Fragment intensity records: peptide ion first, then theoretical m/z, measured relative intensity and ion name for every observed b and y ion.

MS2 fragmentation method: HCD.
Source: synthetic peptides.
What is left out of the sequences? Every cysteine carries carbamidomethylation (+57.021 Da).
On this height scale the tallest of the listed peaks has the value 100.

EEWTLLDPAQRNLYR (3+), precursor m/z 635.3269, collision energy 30
{509.283, 100} [y_8^2+] {730.404, 43} [y_12^2+] {623.339, 39} [y_10^2+]
{679.881, 36} [y_11^2+] {823.444, 26} [y_13^2+] {566.797, 16} [y_9^2+]
{259.092, 7} [b_2] {175.119, 2} [y_1] {445.172, 1} [b_3]
{546.219, 1} [b_4] {721.410, 1} [y_5]

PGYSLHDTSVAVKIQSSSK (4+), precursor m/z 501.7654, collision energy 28
{636.334, 100} [y_18^3+] {675.367, 41} [y_13^2+] {496.267, 38} [y_14^3+]
{649.352, 38} [y_6] {385.677, 34} [b_7^2+] {147.113, 22} [y_1]
{328.164, 22} [b_6^2+] {567.330, 22} [y_11^2+] {617.327, 22} [y_17^3+]
{617.854, 22} [y_12^2+] {474.280, 19} [y_9^2+] {536.267, 19} [y_5]
{564.770, 19} [b_11^2+] {490.265, 16} [b_14^3+] {777.446, 16} [y_7]
{155.081, 12} [b_2] {325.179, 12} [y_6^2+] {389.227, 12} [y_7^2+]
{408.209, 12} [y_4] {479.717, 12} [b_9^2+] {518.261, 12} [b_5]
{523.814, 12} [y_10^2+] {562.972, 12} [y_16^3+] {743.897, 12} [y_14^2+]
{1128.532, 12} [b_11] {436.201, 9} [b_8^2+] {529.251, 9} [b_10^2+]
{614.304, 9} [b_12^2+] {800.439, 9} [y_15^2+] {234.145, 6} [y_2]
{438.761, 6} [y_8^2+] {958.427, 6} [b_9]

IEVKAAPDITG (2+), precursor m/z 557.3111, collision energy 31
{177.087, 100} [y_2] {824.451, 79} [b_8] {937.535, 59} [b_9]
{243.134, 44} [b_2] {612.372, 38} [b_6] {519.795, 19} [b_10^2+]
{412.729, 18} [b_8^2+] {871.488, 13} [y_9] {502.251, 12} [y_5]
{541.334, 10} [b_5] {342.202, 7} [b_3] {469.271, 7} [b_9^2+]
{573.288, 3} [y_6] {772.420, 3} [y_8] {1000.531, 3} [y_10]
{290.171, 2} [y_3]

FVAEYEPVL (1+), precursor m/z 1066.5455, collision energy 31
{328.223, 100} [y_3] {447.224, 48} [b_4] {247.144, 40} [b_2]
{318.181, 37} [b_3] {231.170, 22} [y_2] {610.287, 18} [b_5]
{739.330, 14} [b_6] {457.266, 10} [y_4] {836.383, 4} [b_7]
{132.102, 1} [y_1]

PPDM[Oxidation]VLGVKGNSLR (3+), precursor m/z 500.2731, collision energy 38
{546.299, 100} [y_5] {830.484, 55} [y_8] {674.394, 51} [y_6]
{943.568, 30} [y_9] {175.119, 22} [y_1] {337.701, 14} [y_6^2+]
{556.244, 14} [b_5] {457.175, 13} [b_4] {726.349, 13} [b_7]
{489.278, 12} [y_4] {310.140, 9} [b_3] {472.288, 9} [y_9^2+]
{773.463, 9} [y_7] {1042.637, 7} [y_10] {375.235, 6} [y_3]
{701.380, 6} [y_13^2+] {415.746, 5} [y_8^2+] {825.417, 5} [b_8]
{288.203, 4} [y_2] {521.822, 3} [y_10^2+] {652.853, 3} [y_12^2+]
{595.340, 2} [y_11^2+] {387.235, 1} [y_7^2+]

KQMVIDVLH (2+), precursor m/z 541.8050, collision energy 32
{156.077, 100} [y_1] {269.161, 28} [y_2] {826.449, 24} [y_7]
{596.340, 15} [y_5] {483.256, 12} [y_4] {715.381, 12} [b_6]
{695.409, 11} [y_6] {814.449, 11} [b_7] {368.229, 10} [y_3]
{927.533, 8} [b_8] {954.508, 8} [y_8] {257.161, 7} [b_2]
{487.270, 6} [b_4] {600.354, 6} [b_5] {388.201, 4} [b_3]

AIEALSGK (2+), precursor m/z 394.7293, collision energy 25
{604.330, 100} [y_6] {185.128, 20} [b_2] {475.287, 19} [y_5]
{291.166, 13} [y_3] {404.250, 7} [y_4] {204.134, 4} [y_2]
{314.171, 4} [b_3] {359.211, 4} [y_7^2+] {717.414, 3} [y_7]
{147.113, 1} [y_1] {385.208, 1} [b_4]

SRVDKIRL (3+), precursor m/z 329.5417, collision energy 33
{288.203, 100} [y_2] {401.287, 90} [y_3] {458.236, 54} [b_4]
{244.140, 49} [b_2] {529.382, 14} [y_4] {343.209, 13} [b_3]
{586.331, 10} [b_5] {644.409, 6} [y_5] {132.102, 2} [y_1]
{265.195, 2} [y_4^2+] {350.211, 2} [b_6^2+] {450.293, 2} [y_7^2+]

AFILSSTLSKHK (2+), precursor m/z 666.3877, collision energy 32
{219.113, 100} [b_2] {887.495, 83} [y_8] {332.197, 60} [b_3]
{1000.579, 59} [y_9] {800.462, 26} [y_7] {284.172, 23} [y_2]
{500.793, 16} [y_9^2+] {557.335, 16} [y_10^2+] {1113.663, 16} [y_10]
{499.299, 14} [y_4] {713.430, 11} [y_6] {147.113, 8} [y_1]
{612.383, 8} [y_5] {412.267, 7} [y_3] {444.251, 7} [y_8^2+]
{445.281, 6} [b_4] {630.869, 5} [y_11^2+] {532.313, 3} [b_5]
{400.735, 2} [y_7^2+]

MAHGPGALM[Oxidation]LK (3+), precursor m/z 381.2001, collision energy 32
{147.113, 100} [y_1] {407.232, 65} [y_3] {260.197, 54} [y_2]
{520.316, 51} [y_4] {648.375, 43} [y_6] {802.449, 40} [y_8]
{397.165, 34} [b_4] {622.277, 32} [b_7] {340.144, 29} [b_3]
{551.240, 25} [b_6] {745.428, 21} [y_7] {470.258, 19} [y_9^2+]
{591.353, 18} [y_5] {373.217, 10} [y_7^2+] {735.361, 7} [b_8]

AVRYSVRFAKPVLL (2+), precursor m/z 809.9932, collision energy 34
{589.843, 100} [b_10^2+] {1050.584, 67} [b_9] {744.446, 60} [b_13^2+]
{1292.772, 51} [y_11] {327.214, 44} [b_3] {687.904, 44} [b_12^2+]
{441.307, 35} [y_4] {171.113, 23} [b_2] {245.186, 23} [y_2]
{1129.709, 19} [y_10] {569.402, 12} [y_5] {774.475, 12} [y_13^2+]
{638.370, 9} [b_11^2+] {646.890, 9} [y_11^2+] {676.378, 9} [b_6]
{724.940, 9} [y_12^2+] {832.479, 9} [b_7] {416.743, 7} [b_7^2+]

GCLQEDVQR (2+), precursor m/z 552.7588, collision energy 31
{774.374, 100} [y_6] {218.059, 96} [b_2] {887.458, 83} [y_7]
{646.315, 79} [y_5] {517.273, 35} [y_4] {402.246, 25} [y_3]
{331.143, 18} [b_3] {175.119, 17} [y_1] {303.178, 15} [y_2]
{444.233, 6} [y_7^2+] {387.691, 3} [y_6^2+] {524.248, 3} [y_8^2+]
{459.202, 2} [b_4] {588.245, 2} [b_5]

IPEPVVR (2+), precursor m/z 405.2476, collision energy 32
{470.309, 100} [y_4] {696.404, 31} [y_6] {599.351, 20} [y_5]
{348.706, 18} [y_6^2+] {235.658, 11} [y_4^2+] {175.119, 8} [y_1]
{211.144, 3} [b_2] {274.187, 3} [y_2] {373.256, 3} [y_3]
{340.187, 2} [b_3]

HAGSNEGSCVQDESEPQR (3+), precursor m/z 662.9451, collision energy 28
{400.230, 100} [y_3] {860.374, 98} [y_7] {988.433, 83} [y_8]
{900.326, 58} [b_9] {616.305, 57} [y_5] {999.395, 51} [b_10]
{327.136, 38} [b_7^2+] {745.348, 35} [y_6] {740.296, 31} [b_8]
{653.264, 24} [b_7] {370.652, 21} [b_8^2+] {529.273, 20} [y_4]
{175.119, 19} [y_1] {596.242, 18} [b_6] {1087.501, 15} [y_9]
{1127.453, 14} [b_11] {564.230, 13} [b_11^2+] {494.720, 7} [y_8^2+]
{500.201, 6} [b_10^2+] {200.619, 5} [y_3^2+] {209.103, 4} [b_2]
{298.625, 4} [b_6^2+] {303.178, 4} [y_2] {544.254, 4} [y_9^2+]
{621.744, 4} [b_12^2+] {1247.532, 4} [y_10]